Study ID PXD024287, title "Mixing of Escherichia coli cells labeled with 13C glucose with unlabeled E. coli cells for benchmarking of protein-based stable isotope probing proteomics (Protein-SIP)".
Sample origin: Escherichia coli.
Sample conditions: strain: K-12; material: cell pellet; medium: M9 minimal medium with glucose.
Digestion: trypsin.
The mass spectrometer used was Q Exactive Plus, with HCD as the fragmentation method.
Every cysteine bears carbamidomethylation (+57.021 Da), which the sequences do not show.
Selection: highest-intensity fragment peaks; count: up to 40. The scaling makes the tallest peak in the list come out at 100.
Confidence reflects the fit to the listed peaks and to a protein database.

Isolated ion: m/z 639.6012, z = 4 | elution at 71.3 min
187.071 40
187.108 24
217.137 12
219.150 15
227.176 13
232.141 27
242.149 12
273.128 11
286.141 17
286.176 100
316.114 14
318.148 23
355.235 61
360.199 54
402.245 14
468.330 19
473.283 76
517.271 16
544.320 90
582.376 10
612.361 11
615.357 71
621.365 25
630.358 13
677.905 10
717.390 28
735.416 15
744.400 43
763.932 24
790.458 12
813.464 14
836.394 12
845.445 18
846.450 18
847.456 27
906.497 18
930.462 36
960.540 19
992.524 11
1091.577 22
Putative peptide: RVVINKDTTTIIDGVGEEAAIQGR (99%)
Modified residues: none
Elemental formula: C108H187N33O38
Calculated monoisotopic mass: 2554.3715 Da
Precursor error: +1.6 ppm
Intensity explained: 58%
Backbone bonds with an ion: 13 of 23
Taxon: Escherichia coli
Observed mass: 2554.376 Da
Order taken from the database: R1-I4, K6-I11, G16-E17, G23-R24
Fragment assignments:
232.141 → y(2)+
360.199 → y(3)+
473.283 → y(4)+
544.320 → y(5)+
615.357 → y(6)+
744.400 → y(7)+
930.462 → y(9)+
468.330 → b(4)+
582.376 → b(5)+
621.365 → b(11)++
677.905 → b(12)++
735.416 → b(13)++
763.932 → b(14)++
813.464 → b(15)++
906.497 → b(17)++
612.361 → b(11)-H2O++
187.071 → internal GE
227.176 → internal II
242.149 → internal IQ
286.141 → internal IDG
316.114 → internal GEE